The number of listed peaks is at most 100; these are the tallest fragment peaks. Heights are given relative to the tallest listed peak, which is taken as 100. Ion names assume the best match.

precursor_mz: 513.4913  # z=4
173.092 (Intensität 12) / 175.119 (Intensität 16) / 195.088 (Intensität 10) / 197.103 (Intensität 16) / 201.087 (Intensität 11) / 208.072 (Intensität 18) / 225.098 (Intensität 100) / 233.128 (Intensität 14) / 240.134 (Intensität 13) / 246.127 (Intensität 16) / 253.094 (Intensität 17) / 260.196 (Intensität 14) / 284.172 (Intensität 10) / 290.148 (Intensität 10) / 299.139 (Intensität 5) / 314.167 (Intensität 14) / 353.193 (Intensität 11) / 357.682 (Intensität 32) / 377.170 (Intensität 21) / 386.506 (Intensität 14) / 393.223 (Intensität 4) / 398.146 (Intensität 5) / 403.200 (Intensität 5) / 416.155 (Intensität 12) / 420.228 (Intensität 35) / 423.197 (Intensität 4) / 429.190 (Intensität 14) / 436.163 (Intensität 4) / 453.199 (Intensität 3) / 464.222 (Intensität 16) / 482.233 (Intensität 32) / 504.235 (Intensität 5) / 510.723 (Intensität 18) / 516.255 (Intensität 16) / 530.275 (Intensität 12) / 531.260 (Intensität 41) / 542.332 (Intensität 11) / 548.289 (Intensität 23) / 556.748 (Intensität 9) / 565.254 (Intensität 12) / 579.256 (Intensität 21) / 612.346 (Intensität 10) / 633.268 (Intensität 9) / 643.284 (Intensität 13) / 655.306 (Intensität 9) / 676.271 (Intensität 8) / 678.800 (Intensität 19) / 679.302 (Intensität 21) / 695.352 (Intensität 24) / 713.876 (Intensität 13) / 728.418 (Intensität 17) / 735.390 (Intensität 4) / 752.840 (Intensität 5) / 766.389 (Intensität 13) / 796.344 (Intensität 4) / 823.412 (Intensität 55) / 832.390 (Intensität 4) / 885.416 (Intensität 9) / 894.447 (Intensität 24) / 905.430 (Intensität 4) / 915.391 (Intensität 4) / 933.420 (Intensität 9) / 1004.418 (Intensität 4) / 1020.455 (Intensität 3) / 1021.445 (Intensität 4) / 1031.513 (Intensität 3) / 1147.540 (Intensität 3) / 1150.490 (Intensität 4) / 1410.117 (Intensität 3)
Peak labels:
* 260.196 = y2
* 420.228 = y3
* 548.289 = y4
* 695.352 = y5
* 766.389 = y6
* 823.412 = y7
* 894.447 = y8
* 1031.513 = y9
* 516.255 = y9²⁺
* 655.306 = y11²⁺
* 225.098 = b2
* 353.193 = b3
* 482.233 = b4
* 290.148 = b5²⁺
* 905.430 = b7
* 1020.455 = b8
* 510.723 = b8²⁺
* 579.256 = b9²⁺
* 386.506 = b9³⁺
* 643.284 = b11²⁺
* 429.190 = b11³⁺
* 678.800 = b12²⁺
* 403.200 = y3-NH3
* 530.275 = y4-H2O
* 531.260 = y4-NH3
* 565.254 = y10-NH3²⁺
* 464.222 = b4-H2O
* 197.103 = a2
* 253.094 = internal DH
* 416.155 = internal YDH
* 436.163 = internal FQC[Carbamidomethyl]
* 676.271 = internal PYYDH
* 679.302 = b12²⁺+i
Match: SHKEPYYDHAGAFQC[Carbamidomethyl]LK 0.99
Elemental formula: C92H131N25O27S
Precursor error: -0.3 ppm
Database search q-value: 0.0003
Order not fixed by the main ion series: S1-H2, L16-K17

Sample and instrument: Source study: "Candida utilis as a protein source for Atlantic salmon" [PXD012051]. Taxonomy: Salmo salar. Atlantic salmon were fed a fishmeal control diet or diets with soybean meal and/or Candida utilis yeast to study distal intestine responses and plasma proteome changes. Plasma from four fish per diet (fishmeal, soybean meal, soybean meal plus 200 g/kg C. utilis, fishmeal plus 200 g/kg C. utilis) was sampled after 30 days of feeding and analysed by label-free proteomics. Plasma diluted to 40 µg protein, in-solution trypsin digestion, ZipTip C18 cleanup; nanoLC on 50 cm Acclaim PepMap C18 coupled to Q Exactive, DDA top-10 HCD, label-free MS1 quantification with MaxQuant. Recorded for this sample: material: blood plasma. Protease used: trypsin. The instrument in this experiment was Q Exactive.